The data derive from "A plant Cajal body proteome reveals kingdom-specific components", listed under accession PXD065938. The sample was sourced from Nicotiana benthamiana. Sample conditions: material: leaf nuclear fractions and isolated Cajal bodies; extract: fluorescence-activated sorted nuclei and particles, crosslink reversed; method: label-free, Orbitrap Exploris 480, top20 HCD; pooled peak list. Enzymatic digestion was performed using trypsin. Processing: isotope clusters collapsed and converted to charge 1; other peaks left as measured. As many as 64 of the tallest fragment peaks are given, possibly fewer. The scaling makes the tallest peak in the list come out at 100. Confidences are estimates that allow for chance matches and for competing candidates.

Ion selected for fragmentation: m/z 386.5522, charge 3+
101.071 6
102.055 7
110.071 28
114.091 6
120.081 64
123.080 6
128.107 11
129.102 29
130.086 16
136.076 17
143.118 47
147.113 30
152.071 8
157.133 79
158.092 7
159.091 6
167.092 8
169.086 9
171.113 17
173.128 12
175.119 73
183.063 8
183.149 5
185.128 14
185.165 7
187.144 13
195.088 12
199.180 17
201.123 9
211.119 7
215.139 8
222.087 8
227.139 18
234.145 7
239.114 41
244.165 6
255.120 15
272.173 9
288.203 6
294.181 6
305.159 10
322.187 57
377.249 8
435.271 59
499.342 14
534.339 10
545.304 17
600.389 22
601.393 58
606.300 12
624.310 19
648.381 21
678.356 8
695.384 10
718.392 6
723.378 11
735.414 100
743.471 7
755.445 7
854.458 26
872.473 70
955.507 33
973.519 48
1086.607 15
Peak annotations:
ion	m/z
y1	175.119
y2	322.187
y3	435.271
y4	534.339
y5	648.381
y6	735.414
y7	872.473
y8	973.519
y9	1086.607
b2	185.128
b6	624.310
b7	723.378
y1-17	158.092
y2-17	305.159
y6-17	718.392
y7-18	854.458
y8-18	955.507
b6-18	606.300
a2	157.133
a7	695.384
internal-LT-28	187.144
internal-TH-28	211.119
internal-LT	215.139
internal-TH	239.114
imm. H	110.071
imm. F	120.081
Peptide: ALTHSNVLFR
ID confidence: 99%
Calculated monoisotopic mass: 1156.6353 Da